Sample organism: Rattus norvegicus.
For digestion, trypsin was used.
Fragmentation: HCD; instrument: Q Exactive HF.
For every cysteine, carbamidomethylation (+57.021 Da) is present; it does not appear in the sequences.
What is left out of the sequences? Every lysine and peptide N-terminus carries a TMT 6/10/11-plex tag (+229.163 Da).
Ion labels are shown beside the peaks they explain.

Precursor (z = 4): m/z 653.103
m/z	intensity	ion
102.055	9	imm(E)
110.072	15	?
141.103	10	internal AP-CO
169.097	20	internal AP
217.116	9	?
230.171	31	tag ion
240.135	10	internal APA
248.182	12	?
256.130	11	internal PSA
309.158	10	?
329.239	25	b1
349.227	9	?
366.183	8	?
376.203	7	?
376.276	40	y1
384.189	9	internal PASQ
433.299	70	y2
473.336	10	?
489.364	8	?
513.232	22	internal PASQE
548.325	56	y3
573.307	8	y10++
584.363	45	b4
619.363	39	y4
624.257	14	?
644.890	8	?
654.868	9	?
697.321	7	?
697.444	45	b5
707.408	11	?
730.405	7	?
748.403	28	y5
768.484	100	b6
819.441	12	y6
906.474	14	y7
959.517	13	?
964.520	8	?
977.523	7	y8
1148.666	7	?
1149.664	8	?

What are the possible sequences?
VPSALAPASQEPSPAASAEADGK
Assignment confidence: 0.99

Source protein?
Dynamin-1-like protein (Dnm1l, O35303), residues 549 to 571.